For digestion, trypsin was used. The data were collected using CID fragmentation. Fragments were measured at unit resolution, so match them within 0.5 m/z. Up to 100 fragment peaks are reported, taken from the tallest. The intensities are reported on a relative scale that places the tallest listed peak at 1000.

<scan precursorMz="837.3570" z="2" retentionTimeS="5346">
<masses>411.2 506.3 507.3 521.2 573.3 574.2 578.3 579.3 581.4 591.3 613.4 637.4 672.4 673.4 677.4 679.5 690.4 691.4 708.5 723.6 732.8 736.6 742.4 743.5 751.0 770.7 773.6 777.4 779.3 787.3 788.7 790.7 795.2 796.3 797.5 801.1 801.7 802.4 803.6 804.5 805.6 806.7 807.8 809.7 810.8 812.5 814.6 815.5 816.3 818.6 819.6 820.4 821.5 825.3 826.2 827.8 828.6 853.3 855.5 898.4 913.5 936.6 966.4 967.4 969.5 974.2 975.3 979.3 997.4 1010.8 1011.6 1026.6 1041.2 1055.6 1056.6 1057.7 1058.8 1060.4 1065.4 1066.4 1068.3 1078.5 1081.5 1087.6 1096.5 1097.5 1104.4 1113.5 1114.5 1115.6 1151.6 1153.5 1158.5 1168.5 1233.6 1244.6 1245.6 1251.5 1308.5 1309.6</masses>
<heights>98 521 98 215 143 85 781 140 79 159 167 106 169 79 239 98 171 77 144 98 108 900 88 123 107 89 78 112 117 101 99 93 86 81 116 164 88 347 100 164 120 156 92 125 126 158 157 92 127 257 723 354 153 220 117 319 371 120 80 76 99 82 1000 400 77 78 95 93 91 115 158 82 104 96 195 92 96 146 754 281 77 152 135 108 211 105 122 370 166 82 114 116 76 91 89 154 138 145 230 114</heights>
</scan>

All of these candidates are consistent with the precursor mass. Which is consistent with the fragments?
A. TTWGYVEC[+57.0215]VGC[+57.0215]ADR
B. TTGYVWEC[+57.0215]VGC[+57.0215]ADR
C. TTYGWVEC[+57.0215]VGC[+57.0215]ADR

(C)

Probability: 99%
Assigned peaks: 966.4: y8, 736.6: y12^2, 578.3: y5, 1065.4: y9, 967.4: y8 M+1, 828.6: p-H2O^2, 1066.4: y9 M+1, 677.4: y6, 1308.5: y11, 521.2: y4, 1096.5: b9, 690.4: b6-H2O, 591.3: b5-H2O, 1078.5: b9-H2O, 1251.5: y10, 708.5: b6, 579.3: y5 M+1, 1153.5: b10, 1309.6: y11 M+1, 1097.5: b9 M+1, 997.4: b8, 1233.6: y10-H2O, 581.4: a5, 969.5: a8, 691.4: b6-H2O M+1